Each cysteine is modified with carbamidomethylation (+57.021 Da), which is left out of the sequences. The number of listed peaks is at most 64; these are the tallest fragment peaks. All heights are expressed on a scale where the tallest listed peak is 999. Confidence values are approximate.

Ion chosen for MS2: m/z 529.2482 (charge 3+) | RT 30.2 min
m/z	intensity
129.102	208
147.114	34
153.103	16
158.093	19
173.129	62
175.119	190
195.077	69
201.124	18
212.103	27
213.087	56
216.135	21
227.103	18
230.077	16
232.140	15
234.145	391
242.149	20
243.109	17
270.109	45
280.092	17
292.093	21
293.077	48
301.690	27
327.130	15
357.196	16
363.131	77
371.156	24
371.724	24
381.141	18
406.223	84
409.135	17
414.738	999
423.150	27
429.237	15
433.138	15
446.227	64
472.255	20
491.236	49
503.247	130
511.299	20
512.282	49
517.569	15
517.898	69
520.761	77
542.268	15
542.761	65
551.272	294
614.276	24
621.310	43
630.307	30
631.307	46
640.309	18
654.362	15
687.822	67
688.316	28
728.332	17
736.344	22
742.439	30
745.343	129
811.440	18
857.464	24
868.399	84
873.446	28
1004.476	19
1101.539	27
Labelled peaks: 129.102 y1-H2O, 147.114 y1, 195.077 b2-NH3, 212.103 b2, 216.135 y2-H2O, 234.145 y2, 270.109 int. PDG, 327.130 b3, 357.196 int. PMK, 371.156 int. PDGT, 446.227 y4, 491.236 y14(3+), 503.247 y5, 542.268 y10-H2O(2+), 542.761 y10-NH3(2+), 551.272 y10(2+), 614.276 y6-NH3, 621.310 y12-H2O(2+), 630.307 y12(2+), 631.307 y6, 687.822 y13(2+), 728.332 y7-NH3, 736.344 y14(2+), 745.343 y7, 873.446 y8, 1004.476 y9, 1101.539 y10
Top hit: NPDGTPMKNQGPDSK
Confidence in the match: confident, 99%
Competing matches: none in contention
PTMs: none
Elemental formula: C64H104N20O25S
Monoisotopic mass: 1584.7202 Da
Precursor mass error: +1.6 ppm
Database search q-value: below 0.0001
Order not shown by the fragments: G4-T5, P12-D13

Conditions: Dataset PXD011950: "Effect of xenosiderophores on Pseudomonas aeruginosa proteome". The analysed material came from Pseudomonas aeruginosa PAO1. Digestion: trypsin. Acquired on Q Exactive.